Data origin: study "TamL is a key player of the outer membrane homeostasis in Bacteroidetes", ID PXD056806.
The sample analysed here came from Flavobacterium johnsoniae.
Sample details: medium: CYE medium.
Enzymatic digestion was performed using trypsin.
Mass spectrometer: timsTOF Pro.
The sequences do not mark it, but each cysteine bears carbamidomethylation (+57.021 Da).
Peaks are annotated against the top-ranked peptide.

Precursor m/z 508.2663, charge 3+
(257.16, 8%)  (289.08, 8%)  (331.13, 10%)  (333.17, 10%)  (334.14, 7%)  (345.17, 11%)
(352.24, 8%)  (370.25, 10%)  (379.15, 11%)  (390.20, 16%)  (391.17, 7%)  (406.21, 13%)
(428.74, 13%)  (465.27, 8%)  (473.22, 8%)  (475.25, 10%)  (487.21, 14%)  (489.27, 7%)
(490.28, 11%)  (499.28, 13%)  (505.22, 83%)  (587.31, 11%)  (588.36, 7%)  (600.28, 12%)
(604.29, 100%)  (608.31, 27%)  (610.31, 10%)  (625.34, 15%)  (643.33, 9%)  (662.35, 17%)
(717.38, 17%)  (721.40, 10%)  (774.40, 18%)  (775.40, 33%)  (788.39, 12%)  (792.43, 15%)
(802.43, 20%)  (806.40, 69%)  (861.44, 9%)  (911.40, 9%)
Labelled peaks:
m/z 257.16: b3
m/z 352.24: b4-H2O
m/z 370.25: b4
m/z 390.20: y4
m/z 487.21: y5-H2O
m/z 499.28: b5
m/z 505.22: y5
m/z 604.29: y6
m/z 662.35: b6
m/z 717.38: y7
m/z 774.40: y8
m/z 788.39: b8-H2O
m/z 806.40: b8
m/z 861.44: y9
Leading candidate: GAKLEYSGLVDGDAK
Estimated probability: 99%
Elemental formula: C66H107N17O24
Error: +6.3 ppm
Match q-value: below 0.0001
From protein: Outer membrane protein beta-barrel domain-containing protein (Fjoh_2314, A5FHH3)
Location: 86-100
Species: Flavobacterium johnsoniae
Stretches of unproven order: G1-K3, G12-K15